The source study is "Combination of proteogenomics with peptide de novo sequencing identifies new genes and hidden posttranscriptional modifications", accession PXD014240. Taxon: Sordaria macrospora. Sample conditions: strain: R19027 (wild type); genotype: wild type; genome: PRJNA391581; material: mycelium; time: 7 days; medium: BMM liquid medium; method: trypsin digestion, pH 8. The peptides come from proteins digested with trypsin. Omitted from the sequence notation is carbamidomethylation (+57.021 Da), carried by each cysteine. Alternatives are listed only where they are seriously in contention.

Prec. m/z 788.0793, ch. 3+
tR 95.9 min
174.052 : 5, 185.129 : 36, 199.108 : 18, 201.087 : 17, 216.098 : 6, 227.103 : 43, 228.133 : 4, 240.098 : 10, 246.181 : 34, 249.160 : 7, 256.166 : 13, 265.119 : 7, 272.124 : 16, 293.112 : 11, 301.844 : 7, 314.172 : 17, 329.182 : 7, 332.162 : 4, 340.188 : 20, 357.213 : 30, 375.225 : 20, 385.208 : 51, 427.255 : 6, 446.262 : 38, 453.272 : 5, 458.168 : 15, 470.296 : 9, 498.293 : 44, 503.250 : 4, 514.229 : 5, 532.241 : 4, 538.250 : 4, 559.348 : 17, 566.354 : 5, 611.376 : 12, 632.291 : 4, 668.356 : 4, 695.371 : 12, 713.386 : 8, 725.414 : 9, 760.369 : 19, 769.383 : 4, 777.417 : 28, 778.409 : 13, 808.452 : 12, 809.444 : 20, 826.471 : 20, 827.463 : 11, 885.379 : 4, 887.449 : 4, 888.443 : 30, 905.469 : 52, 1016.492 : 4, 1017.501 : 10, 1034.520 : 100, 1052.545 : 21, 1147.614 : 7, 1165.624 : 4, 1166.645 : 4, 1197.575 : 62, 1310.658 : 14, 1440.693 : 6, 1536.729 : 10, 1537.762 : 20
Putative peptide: IAAEILNTPELYEQW[+31.9898]LAEVK
Conf.: 90%
Not ruled out: none in contention
Formula: C108H168N24O35 | Monoisotopic mass: 2361.2104 Da | Precursor error: +2.4 ppm | Intensity explained: 86% | Backbone bonds with an ion: 16 of 19 | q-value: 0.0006 | Protein's organism: Sordaria macrospora | Neutral mass: 2361.216 Da | Residues whose order the peaks leave open: I1-A2, P9-E10, V19-K20
Interpreted peaks:
246.181  y2
375.225  y3
446.262  y4
559.348  y5
777.417  y6
905.469  y7
1034.520  y8
1197.575  y9
1310.658  y10
1536.729  y12
185.129  b2
256.166  b3
385.208  b4
498.293  b5
611.376  b6
725.414  b7
826.471  b8
1052.545  b10
1165.624  b11
357.213  y3-H2O
887.449  y7-H2O
888.443  y7-NH3
1016.492  y8-H2O
1017.501  y8-NH3
760.369  y12-NH3 2+
808.452  b8-H2O
809.444  b8-NH3
1147.614  b11-H2O
470.296  a5
199.108  internal TP
201.087  internal AE
216.098  internal NT
227.103  internal PE
228.133  internal LN
265.119  internal YE-CO
272.124  internal AAE
293.112  internal YE
314.172  internal AEI
329.182  internal LNT
332.162  internal W[+31.9898]L
340.188  internal PEL
427.255  internal AEIL
503.250  internal PELY
532.241  internal W[+31.9898]LAE
632.291  internal PELYE